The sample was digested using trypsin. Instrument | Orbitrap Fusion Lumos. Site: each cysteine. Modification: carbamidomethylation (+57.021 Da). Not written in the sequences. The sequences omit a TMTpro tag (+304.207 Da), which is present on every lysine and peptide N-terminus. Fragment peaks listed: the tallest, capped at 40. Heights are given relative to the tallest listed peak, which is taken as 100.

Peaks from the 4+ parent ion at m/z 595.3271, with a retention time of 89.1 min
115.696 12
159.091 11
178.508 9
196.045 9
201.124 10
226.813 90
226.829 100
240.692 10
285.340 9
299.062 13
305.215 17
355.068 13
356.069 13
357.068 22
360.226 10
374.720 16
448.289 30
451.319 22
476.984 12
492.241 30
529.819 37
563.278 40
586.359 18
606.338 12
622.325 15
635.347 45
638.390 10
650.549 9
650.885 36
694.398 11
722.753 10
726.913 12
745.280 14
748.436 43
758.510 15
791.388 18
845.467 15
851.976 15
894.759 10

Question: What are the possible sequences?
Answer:
  LLAVGHYLESTVDIAESTR 0.99

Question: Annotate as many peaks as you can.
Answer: 305.215 = cleaved tag, 448.289 = b6++, 492.241 = y4, 529.819 = b7++, 563.278 = y5, 586.359 = b8++, 650.885 = b9++, 694.398 = b10++, 758.510 = b5, 791.388 = y7, 851.976 = b13++

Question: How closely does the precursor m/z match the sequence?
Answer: Error -0.9 ppm vs. calculated m/z 595.3276.

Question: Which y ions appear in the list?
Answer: y4, y5 and y7.

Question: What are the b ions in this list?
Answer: b5, b6, b7, b8, b9, b10 and b13.